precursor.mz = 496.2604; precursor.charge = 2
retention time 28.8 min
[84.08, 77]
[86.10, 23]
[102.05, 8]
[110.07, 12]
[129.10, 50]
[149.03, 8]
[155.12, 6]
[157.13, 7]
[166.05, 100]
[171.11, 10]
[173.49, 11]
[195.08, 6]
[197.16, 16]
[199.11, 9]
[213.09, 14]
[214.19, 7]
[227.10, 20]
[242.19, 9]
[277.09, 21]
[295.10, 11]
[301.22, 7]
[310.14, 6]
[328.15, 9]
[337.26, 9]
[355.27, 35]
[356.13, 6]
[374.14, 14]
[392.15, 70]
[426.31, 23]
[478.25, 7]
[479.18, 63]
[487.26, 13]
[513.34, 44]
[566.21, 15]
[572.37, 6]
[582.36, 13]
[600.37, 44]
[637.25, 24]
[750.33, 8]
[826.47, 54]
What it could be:
#1 KIIASSPEM[Oxidation] (firm)
Mods: oxidation on M9
Elemental formula: C42H74N10O15S
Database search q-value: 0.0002
Species: Homo sapiens
Assigned peaks:
84.08: imm. K-NH3
86.10: imm. L/I
102.05: imm. E
166.05: y(1)
199.11: internal PE-CO
214.19: a(2)
227.10: internal PE
242.19: b(2)
277.09: y(2)-H2O
295.10: y(2)
328.15: y(3)-CH4SO
337.26: b(3)-H2O
355.27: b(3)
374.14: y(3)-H2O
392.15: y(3)
426.31: b(4)
479.18: y(4)
487.26: parent-H2O^2
513.34: b(5)
566.21: y(5)
572.37: a(6)
582.36: b(6)-H2O
600.37: b(6)
637.25: y(6)
750.33: y(7)
826.47: b(8)

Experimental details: The sample derives from Homo sapiens. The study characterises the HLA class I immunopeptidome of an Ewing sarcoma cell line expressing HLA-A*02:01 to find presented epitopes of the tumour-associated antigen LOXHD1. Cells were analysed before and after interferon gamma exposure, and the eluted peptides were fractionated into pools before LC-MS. Recorded for this sample: run type: fraction series; strain: SK-N-MC expressing HLA-A*02:01; material: cells; health: Ewing sarcoma; treatment: interferon gamma; dose: 100 IU/mL; time: 24 h; extract: HLA class I peptides (bb7.2 immunoprecipitation); fraction: 4. Measurement was carried out with no protease digestion. Fragmentation was carried out by HCD, with Orbitrap Fusion as the instrument.